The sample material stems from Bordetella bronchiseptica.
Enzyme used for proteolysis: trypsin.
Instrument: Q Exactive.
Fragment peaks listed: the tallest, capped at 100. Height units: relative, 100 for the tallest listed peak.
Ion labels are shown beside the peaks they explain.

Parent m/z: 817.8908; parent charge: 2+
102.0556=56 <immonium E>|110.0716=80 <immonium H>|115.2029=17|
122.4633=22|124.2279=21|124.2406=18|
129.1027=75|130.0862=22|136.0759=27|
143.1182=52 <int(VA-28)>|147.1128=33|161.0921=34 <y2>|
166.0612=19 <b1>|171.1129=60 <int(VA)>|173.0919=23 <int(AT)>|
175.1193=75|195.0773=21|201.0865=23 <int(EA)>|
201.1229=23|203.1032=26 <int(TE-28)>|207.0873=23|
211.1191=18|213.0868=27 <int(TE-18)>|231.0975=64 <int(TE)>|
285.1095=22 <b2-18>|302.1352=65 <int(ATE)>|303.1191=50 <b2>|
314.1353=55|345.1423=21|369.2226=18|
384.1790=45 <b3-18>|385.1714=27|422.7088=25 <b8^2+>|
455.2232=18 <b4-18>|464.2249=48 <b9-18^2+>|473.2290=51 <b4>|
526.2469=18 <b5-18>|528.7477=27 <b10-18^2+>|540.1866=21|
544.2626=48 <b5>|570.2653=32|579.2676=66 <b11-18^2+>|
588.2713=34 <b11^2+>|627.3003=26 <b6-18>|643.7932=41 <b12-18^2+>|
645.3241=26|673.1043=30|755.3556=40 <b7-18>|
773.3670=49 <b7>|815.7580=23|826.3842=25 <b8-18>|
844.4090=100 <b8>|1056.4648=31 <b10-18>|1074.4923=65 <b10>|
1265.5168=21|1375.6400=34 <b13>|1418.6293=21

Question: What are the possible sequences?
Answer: [Formyl]-HHVAATQATETEAVAA (highly likely, 90%)

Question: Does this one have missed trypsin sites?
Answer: The peptide contains none.

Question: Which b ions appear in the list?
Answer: b1, b2, b4, b5, b7, b8, b10, b11 and b13.

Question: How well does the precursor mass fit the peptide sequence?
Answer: Computed m/z 817.8921, giving -1.6 ppm error.

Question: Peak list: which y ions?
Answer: y2.